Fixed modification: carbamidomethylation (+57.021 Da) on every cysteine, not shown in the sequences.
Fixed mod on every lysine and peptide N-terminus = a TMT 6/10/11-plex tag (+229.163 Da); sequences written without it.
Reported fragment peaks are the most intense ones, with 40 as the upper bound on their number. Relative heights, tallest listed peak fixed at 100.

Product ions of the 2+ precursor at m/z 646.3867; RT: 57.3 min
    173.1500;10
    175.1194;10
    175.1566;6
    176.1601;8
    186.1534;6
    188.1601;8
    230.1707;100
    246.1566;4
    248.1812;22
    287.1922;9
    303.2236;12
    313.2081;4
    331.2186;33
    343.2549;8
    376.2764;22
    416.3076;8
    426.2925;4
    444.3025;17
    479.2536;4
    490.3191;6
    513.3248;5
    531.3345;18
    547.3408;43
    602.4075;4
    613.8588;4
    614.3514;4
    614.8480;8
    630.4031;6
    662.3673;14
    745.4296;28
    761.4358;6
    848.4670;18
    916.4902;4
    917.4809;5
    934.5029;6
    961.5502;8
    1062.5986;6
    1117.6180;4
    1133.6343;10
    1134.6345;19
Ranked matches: {"TISVDGNK": "99%"}
Elemental formula: C50[13C]8H100N12[15N]2O18; Precursor error: +3.0 ppm; Intensity explained: 68%; Bonds covered: 7 of 7; Protein: Ras-related protein Rab-18 (Rab18, P35293); Position in protein: 49-56; Organism: Mus musculus; Observed mass: 1290.759 Da; Order taken from the database: none
What each peak is: 230.17 -> cleaved tag, 547.34 -> y3, 331.22 -> b1, 745.43 -> b5, 376.28 -> y1, 848.47 -> y6, 531.33 -> b3, 444.30 -> b2, 662.37 -> y4, 303.22 -> a1, 416.31 -> a2, 961.55 -> y7, 630.40 -> b4, 490.32 -> y2, 761.44 -> y5, 513.32 -> b3-H2O, 916.49 -> b7, 426.29 -> b2-H2O, 602.41 -> a4

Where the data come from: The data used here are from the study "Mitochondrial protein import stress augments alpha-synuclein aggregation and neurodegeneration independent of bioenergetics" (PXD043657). Organism: Mus musculus. Experimental condition: material: spinal cord, Triton X-100 insoluble fraction; extract: 0.5% Triton X-100 insoluble fraction. Digested with trypsin. For these measurements the instrument was Orbitrap Fusion Lumos.